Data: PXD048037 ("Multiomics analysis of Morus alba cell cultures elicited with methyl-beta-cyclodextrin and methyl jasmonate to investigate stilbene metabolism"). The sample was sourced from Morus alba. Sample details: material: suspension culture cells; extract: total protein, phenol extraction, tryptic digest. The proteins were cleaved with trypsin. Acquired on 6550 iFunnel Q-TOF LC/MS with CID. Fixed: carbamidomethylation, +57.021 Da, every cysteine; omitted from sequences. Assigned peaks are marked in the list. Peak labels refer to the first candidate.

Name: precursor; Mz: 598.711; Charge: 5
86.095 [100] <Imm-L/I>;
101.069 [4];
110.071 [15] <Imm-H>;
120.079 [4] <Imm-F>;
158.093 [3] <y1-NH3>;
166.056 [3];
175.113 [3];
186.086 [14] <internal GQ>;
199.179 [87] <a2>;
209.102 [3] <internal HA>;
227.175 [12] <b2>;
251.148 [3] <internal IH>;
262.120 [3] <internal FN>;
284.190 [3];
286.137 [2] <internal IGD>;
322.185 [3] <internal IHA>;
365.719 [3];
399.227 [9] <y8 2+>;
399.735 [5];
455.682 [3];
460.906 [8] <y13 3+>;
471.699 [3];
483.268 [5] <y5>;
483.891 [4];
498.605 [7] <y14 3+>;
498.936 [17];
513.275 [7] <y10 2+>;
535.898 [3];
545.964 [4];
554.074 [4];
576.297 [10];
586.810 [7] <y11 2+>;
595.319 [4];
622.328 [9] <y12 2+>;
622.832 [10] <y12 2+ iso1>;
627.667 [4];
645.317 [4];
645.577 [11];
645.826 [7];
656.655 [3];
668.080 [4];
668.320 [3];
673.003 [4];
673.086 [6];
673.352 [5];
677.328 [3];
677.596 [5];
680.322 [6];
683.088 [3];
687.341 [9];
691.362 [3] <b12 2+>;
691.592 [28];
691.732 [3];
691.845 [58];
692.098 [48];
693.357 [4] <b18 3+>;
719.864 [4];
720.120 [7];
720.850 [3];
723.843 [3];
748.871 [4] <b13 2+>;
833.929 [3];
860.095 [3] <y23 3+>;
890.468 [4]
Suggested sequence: LIGQFNYHHTIGDIHAFIDASRPGGPR, 0.90
Modifications: none | Share of listed intensity explained: 51% | Observed mass: 2988.519 Da